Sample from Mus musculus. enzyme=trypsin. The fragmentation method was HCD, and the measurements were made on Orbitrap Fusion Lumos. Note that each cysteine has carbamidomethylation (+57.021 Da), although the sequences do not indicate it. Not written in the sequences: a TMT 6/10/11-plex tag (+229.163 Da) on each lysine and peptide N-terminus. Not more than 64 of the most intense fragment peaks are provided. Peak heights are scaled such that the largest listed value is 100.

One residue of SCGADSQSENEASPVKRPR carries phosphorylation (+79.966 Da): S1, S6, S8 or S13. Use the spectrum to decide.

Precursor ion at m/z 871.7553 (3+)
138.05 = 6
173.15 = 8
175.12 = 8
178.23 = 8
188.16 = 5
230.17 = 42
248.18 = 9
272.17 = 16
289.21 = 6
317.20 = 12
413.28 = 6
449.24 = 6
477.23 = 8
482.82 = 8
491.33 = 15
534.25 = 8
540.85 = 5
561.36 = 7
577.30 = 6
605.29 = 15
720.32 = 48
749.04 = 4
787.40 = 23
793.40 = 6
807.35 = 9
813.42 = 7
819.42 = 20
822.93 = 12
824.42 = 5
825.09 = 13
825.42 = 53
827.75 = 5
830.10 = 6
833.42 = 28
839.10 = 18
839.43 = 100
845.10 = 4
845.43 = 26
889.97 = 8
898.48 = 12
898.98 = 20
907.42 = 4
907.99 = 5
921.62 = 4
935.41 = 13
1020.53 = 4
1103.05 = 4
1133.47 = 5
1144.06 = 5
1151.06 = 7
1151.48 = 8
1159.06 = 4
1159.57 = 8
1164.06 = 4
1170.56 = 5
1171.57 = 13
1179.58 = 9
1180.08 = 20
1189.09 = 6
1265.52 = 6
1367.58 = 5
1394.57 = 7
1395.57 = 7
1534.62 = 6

The evidence from b9 at 1151.48, b10 at 1265.52 and b11 at 1394.57 fits S13 and not S8. Fits S13, not S6: b6 at 807.35, b7 at 935.41 and b9 at 1151.48. Judged by b4 at 605.29, b5 at 720.32 and b7 at 935.41, the fit is to S13 and not to S1. The position is S13, as in SCGADSQSENEAS[Phospho]PVKRPR.

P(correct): 99%
Fragment ions:
mz,ion
720.32,b5
230.17,intact tag
898.98,y14-H3PO4²⁺ M+1
839.10,precursor-H3PO4³⁺
272.17,y2
605.29,b4
491.33,y6²⁺
935.41,b7
317.20,b1
898.48,y14-H3PO4²⁺
807.35,b6
482.82,y6-NH3²⁺
175.12,y1
477.23,b2
1151.48,b9
534.25,b3
561.36,y8-H3PO4²⁺
1395.57,b11 M+1
1394.57,b11
577.30,a4
289.21,a1
1265.52,b10
449.24,a2
1534.62,b13-H3PO4
1133.47,b9-H2O
907.42,a7